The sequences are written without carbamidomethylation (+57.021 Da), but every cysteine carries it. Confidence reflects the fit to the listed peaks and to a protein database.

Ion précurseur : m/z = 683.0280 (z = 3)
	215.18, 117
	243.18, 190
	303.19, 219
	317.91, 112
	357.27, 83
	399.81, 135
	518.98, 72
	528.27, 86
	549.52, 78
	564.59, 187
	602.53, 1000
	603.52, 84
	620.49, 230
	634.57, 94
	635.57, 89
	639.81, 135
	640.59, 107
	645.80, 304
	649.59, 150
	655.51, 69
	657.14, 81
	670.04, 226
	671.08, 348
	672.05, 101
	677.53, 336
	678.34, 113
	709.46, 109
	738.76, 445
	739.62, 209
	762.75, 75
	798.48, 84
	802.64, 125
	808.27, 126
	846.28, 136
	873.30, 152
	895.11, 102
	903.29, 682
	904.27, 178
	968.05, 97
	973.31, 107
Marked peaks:
303.19	y(2) +QR
798.48	y(6)
399.81	y(6)^2
549.52	y(9)^2 +IAD
620.49	y(11)^2 +AA
670.04	y(12)^2 +V
738.76	y(13)^2 +H
802.64	y(14)^2 +Q
846.28	y(15)^2 +S
564.59	y(15)^3
903.29	y(16)^2 +N
602.53	y(16)^3
645.80	y(17)^3 +E
243.18	b(2) +LE
357.27	b(3) +N
709.46	b(6) +SQH
873.30	b(16)^2
528.27	y(4)-NH3
215.18	a(2)
808.27	b(7) or b(15)^2
Hits:
- LENSQHVAAIADRPLEQR (almost certain)
Formula: C86H143N29O29 | Mass error: +0.7 ppm | Bonds covered: 10 of 17 | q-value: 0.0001 | Measured neutral mass: 2046.062 Da

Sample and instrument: Origin (species): Methylorubrum extorquens PA1. Sample details: strain: PA1; material: bacterial cells. Protease for the digest: trypsin. MS/MS on Orbitrap Fusion, fragmentation by HCD. Fragment tolerance: 0.5 m/z.